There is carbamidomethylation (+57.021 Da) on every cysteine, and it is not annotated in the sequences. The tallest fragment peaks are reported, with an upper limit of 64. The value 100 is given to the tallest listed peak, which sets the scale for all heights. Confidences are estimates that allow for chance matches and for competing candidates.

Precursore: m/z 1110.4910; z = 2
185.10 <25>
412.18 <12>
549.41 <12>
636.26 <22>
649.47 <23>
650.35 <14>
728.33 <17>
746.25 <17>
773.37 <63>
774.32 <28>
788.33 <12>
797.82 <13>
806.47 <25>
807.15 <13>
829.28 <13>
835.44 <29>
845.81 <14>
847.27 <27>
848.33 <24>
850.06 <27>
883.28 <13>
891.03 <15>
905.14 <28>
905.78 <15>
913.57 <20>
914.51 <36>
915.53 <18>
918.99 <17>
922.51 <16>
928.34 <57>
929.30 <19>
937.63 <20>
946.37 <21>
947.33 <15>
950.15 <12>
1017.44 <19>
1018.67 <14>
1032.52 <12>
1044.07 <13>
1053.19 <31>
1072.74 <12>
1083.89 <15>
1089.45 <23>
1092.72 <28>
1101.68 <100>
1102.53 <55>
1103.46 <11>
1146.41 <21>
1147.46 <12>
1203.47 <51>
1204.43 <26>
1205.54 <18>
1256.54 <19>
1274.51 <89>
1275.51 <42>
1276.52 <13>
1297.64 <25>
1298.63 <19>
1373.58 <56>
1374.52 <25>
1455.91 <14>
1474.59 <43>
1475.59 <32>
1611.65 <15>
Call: DSSTMSHTVAGGGSGDHSHQVR(+10)
Conf.: secure, 99%
Formula: C80[13C]6H136N28[15N]4O35S
Mass error: +1.1 ppm
Explained intensity: 60%
Backbone bonds with an ion: 14 of 21
From protein: Protein kinase C iota type (PRKCI, P41743)
Position in protein: 6-27
Precursor neutral mass: 2218.967 Da
Residues the ladder does not order: S2-M5, S14-D16, S18-H19, Q20-V21
Peak identities:
185.10 <25> = y1
412.18 <12> = y3
549.41 <12> = n/a
636.26 <22> = y5
649.47 <23> = n/a
650.35 <14> = n/a
728.33 <17> = n/a
746.25 <17> = b7
773.37 <63> = y6
774.32 <28> = y6 13C
788.33 <12> = n/a
797.82 <13> = n/a
806.47 <25> = y16^2
807.15 <13> = n/a
829.28 <13> = b8-18
835.44 <29> = n/a
845.81 <14> = n/a
847.27 <27> = b8
848.33 <24> = n/a
850.06 <27> = y17^2
883.28 <13> = n/a
891.03 <15> = n/a
905.14 <28> = n/a
905.78 <15> = n/a
913.57 <20> = n/a
914.51 <36> = n/a
915.53 <18> = n/a
918.99 <17> = n/a
922.51 <16> = n/a
928.34 <57> = b9-18
929.30 <19> = b9-18 13C
937.63 <20> = n/a
946.37 <21> = b9
947.33 <15> = b9 13C
950.15 <12> = n/a
1017.44 <19> = b10
1018.67 <14> = n/a
1032.52 <12> = y9
1044.07 <13> = y21-18^2
1053.19 <31> = y21^2
1072.74 <12> = n/a
1083.89 <15> = n/a
1089.45 <23> = y10
1092.72 <28> = n/a
1101.68 <100> = parent-18^2
1102.53 <55> = n/a
1103.46 <11> = n/a
1146.41 <21> = y11
1147.46 <12> = y11 13C
1203.47 <51> = y12
1204.43 <26> = y12 13C
1205.54 <18> = n/a
1256.54 <19> = y13-18
1274.51 <89> = y13
1275.51 <42> = n/a
1276.52 <13> = n/a
1297.64 <25> = n/a
1298.63 <19> = n/a
1373.58 <56> = y14
1374.52 <25> = y14 13C
1455.91 <14> = n/a
1474.59 <43> = y15
1475.59 <32> = y15 13C
1611.65 <15> = y16

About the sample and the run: The sample was prepared from Homo sapiens. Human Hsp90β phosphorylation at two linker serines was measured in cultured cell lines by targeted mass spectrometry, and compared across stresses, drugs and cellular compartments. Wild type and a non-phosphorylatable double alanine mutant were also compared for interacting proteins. Spectra were acquired on Orbitrap Fusion. The fragment scans are low resolution (about ±0.5 m/z).